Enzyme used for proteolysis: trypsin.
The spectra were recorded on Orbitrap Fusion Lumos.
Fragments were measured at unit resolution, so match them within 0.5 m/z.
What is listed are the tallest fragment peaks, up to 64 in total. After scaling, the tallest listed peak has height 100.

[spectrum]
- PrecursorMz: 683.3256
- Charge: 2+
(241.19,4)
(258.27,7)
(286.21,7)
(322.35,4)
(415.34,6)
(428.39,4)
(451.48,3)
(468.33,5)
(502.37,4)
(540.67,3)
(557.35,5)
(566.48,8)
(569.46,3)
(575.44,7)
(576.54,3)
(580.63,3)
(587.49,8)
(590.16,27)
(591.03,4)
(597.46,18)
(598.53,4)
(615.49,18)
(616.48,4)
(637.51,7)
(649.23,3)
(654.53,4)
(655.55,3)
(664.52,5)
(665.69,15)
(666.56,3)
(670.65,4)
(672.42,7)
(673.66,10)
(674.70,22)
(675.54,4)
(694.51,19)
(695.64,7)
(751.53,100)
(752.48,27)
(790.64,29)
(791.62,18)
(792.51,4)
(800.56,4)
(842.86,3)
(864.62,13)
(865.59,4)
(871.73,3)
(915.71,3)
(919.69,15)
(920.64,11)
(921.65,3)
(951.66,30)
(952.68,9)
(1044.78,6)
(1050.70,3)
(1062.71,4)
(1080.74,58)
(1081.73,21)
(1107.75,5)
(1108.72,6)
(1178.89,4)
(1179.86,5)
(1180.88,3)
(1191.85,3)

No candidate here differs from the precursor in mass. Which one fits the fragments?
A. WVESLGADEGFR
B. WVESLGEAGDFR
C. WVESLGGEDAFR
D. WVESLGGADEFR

It is D, WVESLGGADEFR.

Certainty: 0.99
Peak identities: 322.35 -> y2 | 451.48 -> y3 | 566.48 -> y4 | 637.51 -> y5 | 694.51 -> y6 | 751.53 -> y7 | 864.62 -> y8 | 951.66 -> y9 | 1080.74 -> y10 | 1179.86 -> y11 | 286.21 -> b2 | 415.34 -> b3 | 502.37 -> b4 | 615.49 -> b5 | 672.42 -> b6 | 800.56 -> b8 | 915.71 -> b9 | 1044.78 -> b10 | 1062.71 -> y10-H2O | 597.46 -> b5-H2O | 654.53 -> b6-H2O | 258.27 -> a2 | 587.49 -> a5 | 674.70 -> p-H2O^2+ | 598.53 -> b5-H2O 13C | 616.48 -> b5 13C | 695.64 -> y6 13C | 752.48 -> y7 13C | 865.59 -> y8 13C | 952.68 -> y9 13C | 1081.73 -> y10 13C | 1180.88 -> y11 13C